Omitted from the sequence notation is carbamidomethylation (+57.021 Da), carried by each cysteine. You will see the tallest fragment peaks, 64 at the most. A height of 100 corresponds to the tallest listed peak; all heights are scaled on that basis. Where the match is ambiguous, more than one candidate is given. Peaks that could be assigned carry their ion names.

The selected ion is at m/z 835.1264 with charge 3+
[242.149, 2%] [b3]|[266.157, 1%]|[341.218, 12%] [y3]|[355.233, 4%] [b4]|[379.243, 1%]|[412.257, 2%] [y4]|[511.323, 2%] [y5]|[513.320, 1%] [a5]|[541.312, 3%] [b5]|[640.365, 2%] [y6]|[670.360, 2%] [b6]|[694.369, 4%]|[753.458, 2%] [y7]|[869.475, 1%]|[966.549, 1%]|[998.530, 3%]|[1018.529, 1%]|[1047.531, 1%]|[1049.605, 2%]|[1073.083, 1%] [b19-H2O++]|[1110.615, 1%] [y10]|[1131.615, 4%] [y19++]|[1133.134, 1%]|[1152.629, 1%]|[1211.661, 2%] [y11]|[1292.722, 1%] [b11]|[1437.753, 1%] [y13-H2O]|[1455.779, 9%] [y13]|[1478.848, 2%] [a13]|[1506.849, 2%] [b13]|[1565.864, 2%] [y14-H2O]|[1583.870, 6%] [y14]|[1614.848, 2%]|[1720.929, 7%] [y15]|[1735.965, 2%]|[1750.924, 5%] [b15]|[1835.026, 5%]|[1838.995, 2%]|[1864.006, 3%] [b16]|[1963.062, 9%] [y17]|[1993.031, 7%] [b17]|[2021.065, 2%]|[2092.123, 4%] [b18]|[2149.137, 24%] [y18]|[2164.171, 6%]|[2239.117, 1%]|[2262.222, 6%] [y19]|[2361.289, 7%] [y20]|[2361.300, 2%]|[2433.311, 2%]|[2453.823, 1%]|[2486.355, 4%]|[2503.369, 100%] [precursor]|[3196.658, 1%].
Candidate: AAVLWELHKPFTIEDIEVAPPK
Conf.: 0.99
Lower-ranked matches: none close
Mods: none
Molecular formula: C119H183N27O32
Mass error: +2.0 ppm
Bond coverage: 16 of 21
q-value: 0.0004
From protein: Alcohol dehydrogenase 1 (Adh1, P00329)
Measured neutral mass: 2502.357 Da

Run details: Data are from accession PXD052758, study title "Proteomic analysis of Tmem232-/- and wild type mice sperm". Derived from Mus musculus. Conditions of this sample: material: sperm from caudal epididymis; time: 8 weeks old; multiplexed genotypes: Tmem232 knockout and wild type. Digested with trypsin. The mass spectrometer used for acquisition was timsTOF Pro. Multiply charged fragments may be listed at their singly charged m/z, since the data were charge-deconvoluted.